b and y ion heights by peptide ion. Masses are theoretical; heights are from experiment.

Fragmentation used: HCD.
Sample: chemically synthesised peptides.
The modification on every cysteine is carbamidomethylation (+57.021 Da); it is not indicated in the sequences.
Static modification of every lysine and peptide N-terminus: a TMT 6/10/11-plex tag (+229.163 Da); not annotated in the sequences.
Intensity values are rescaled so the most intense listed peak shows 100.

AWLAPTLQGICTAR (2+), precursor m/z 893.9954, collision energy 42
175.119=26 "y1"
246.156=7 "y2"
301.207=100 "b1"
347.204=6 "y3"
487.287=76 "b2"
507.234=5 "y4"
600.371=44 "b3"
620.318=2 "y5"
671.408=30 "b4"
677.340=7 "y6"
805.398=4 "y7"
869.508=6 "b6"
918.483=4 "y8"
982.592=2 "b7"
1019.530=2 "y9"
1116.583=20 "y10"
1167.672=2 "b9"
1187.620=12 "y11"
1300.704=6 "y12"
1486.783=4 "y13"

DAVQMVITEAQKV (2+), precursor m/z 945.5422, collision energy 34
345.197=65 "b1"
416.234=91 "b2"
475.344=41 "y2"
515.303=100 "b3"
603.403=33 "y3"
643.361=88 "b4"
674.440=52 "y4"
774.402=95 "b5"
803.482=21 "y5"
873.470=90 "b6"
887.003=53 "b12(2+)"
904.530=70 "y6"
986.554=44 "b7"
1017.614=59 "y7"
1087.602=11 "b8"
1116.683=34 "y8"
1216.645=17 "b9"
1247.723=34 "y9"
1287.682=11 "b10"
1375.782=32 "y10"
1415.740=7 "b11"
1474.850=5 "y11"
1545.887=8 "y12"

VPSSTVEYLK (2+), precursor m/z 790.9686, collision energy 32
329.239=100 "b1"
376.276=31 "y1"
426.291=2 "b2"
489.360=14 "y2"
513.323=2 "b3"
600.355=3 "b4"
626.853=8 "y9(2+)"
652.423=20 "y3"
701.403=4 "b5"
781.466=21 "y4"
800.472=4 "b6"
880.534=7 "y5"
929.514=9 "b7"
981.582=5 "y6"
1068.614=5 "y7"
1092.578=7 "b8"
1155.646=4 "y8"
1205.661=6 "b9"
1252.699=92 "y9"

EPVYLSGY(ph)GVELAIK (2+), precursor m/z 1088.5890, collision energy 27
359.213=100 "b1"
376.276=54 "y1"
456.266=2 "b2"
489.360=23 "y2"
555.334=30 "b3"
560.397=21 "y3"
673.481=15 "y4"
718.397=23 "b4"
802.524=9 "y5"
831.481=28 "b5"
909.486=32 "y14(2+)"
918.513=13 "b6"
958.613=7 "y7"
975.535=4 "b7"
1201.643=3 "y8"
1218.565=4 "b8"
1258.665=12 "y9"
1345.697=19 "y10"
1374.654=5 "b10"
1458.781=12 "y11"
1503.697=5 "b11"
1616.781=5 "b12"
1621.844=10 "y12"
1687.818=6 "b13"
1800.902=9 "b14"
1817.965=25 "y14"

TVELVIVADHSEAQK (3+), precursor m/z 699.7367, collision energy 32
331.218=7 "b1"
376.276=57 "y1"
430.286=7 "b2"
464.756=53 "y6(2+)"
504.334=56 "y2"
522.270=13 "y7(2+)"
557.788=15 "y8(2+)"
559.329=21 "b3"
575.371=52 "y3"
607.322=9 "y9(2+)"
653.882=30 "b10(2+)"
663.864=8 "y10(2+)"
672.413=47 "b4"
697.398=29 "b11(2+)"
704.414=53 "y4"
713.399=4 "y11(2+)"
761.919=22 "b12(2+)"
771.481=94 "b5"
791.446=100 "y5"
797.438=12 "b13(2+)"
861.467=10 "b14(2+)"
883.996=2 "y14(2+)"
884.565=57 "b6"
928.505=24 "y6"
983.634=24 "b7"
1043.532=21 "y7"
1054.671=11 "b8"
1114.569=22 "y8"
1169.698=46 "b9"
1213.637=11 "y9"
1326.721=4 "y10"

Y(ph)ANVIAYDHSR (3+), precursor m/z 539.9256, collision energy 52
175.119=32 "y1"
200.109=3 "y3(2+)"
262.151=14 "y2"
399.210=44 "y3"
473.200=71 "b1"
514.237=6 "y4"
544.237=34 "b2"
658.280=100 "b3"
677.300=4 "y5"
748.337=9 "y6"
757.348=8 "b4"

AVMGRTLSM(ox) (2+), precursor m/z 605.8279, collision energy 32
166.053=25 "y1"
253.085=42 "y2"
301.207=50 "b1"
372.723=33 "b5(2+)"
400.276=33 "b2"
423.247=25 "b6(2+)"
479.789=17 "b7(2+)"
523.305=100 "b8(2+)"
531.316=33 "b3"
588.338=17 "b4"
680.340=8 "y6"
811.380=25 "y7"
910.448=25 "y8"

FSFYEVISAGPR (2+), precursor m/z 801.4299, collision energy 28
175.119=9 "y1"
272.172=7 "y2"
329.193=15 "y3"
377.239=100 "b1"
400.230=11 "y4"
464.271=44 "b2"
487.262=22 "y5"
600.346=17 "y6"
611.339=32 "b3"
699.415=50 "y7"
774.402=29 "b4"
903.445=40 "b5"
991.521=24 "y9"
1002.513=25 "b6"
1138.589=16 "y10"
1202.630=14 "b8"
1225.621=47 "y11"

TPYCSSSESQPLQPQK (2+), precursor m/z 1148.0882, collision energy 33
331.218=28 "b1"
376.276=17 "y1"
504.334=2 "y2"
591.334=5 "b3"
601.387=100 "y3"
729.446=9 "y4"
751.365=5 "b4"
838.397=3 "b5"
842.530=1 "y5"
925.429=3 "b6"
939.582=32 "y6"
982.983=3 "y15(2+)"
1012.461=2 "b7"
1067.641=2 "y7"
1141.503=6 "b8"
1154.673=4 "y8"
1228.535=5 "b9"
1356.594=13 "b10"
1370.748=1 "y10"
1457.780=1 "y11"
1544.812=1 "y12"
1566.731=3 "b12"
1694.789=6 "b13"